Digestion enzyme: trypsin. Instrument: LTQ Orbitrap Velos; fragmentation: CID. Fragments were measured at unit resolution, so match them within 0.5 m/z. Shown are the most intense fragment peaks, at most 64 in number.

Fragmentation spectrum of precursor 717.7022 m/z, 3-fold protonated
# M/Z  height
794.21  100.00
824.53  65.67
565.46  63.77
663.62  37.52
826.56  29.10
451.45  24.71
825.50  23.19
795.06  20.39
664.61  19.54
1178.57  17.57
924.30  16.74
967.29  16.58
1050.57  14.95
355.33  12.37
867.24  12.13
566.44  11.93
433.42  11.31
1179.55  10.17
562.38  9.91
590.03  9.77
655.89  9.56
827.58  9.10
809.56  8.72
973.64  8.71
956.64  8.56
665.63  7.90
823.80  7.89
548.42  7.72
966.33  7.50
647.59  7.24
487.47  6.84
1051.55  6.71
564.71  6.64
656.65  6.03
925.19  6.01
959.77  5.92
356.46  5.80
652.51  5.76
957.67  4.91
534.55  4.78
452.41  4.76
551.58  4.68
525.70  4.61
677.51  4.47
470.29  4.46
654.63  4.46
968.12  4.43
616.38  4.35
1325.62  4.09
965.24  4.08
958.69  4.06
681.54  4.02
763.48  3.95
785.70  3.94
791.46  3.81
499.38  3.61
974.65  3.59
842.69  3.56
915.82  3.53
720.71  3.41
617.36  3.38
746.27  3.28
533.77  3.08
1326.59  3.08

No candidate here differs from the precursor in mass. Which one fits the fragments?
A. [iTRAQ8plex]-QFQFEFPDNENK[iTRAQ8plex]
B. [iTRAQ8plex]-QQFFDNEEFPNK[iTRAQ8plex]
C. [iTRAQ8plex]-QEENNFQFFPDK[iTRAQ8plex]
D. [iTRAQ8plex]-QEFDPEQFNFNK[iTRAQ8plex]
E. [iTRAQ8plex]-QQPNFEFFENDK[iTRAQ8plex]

D ([iTRAQ8plex]-QEFDPEQFNFNK[iTRAQ8plex]).

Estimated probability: 0.99
Fragment ions:
b3++	355.33
b1 or y1-H2O	433.42
y1	451.45
y1 isotope	452.41
y5++	487.47
y2-NH3	548.42
y6++	551.58
b2	562.38
y2	565.46
y2 isotope	566.44
b7++	590.03
b8++	663.62
a3	681.54
b10++	794.21
y4-NH3	809.56
b4	824.53
b4 isotope	825.50
y4	826.56
y4 isotope	827.58
y5-NH3	956.64
y5-NH3 isotope	957.67
y5	973.64
y5 isotope	974.65
b6	1050.57
b6 isotope	1051.55
b7	1178.57
b7 isotope	1179.55
b8	1325.62
b8 isotope	1326.59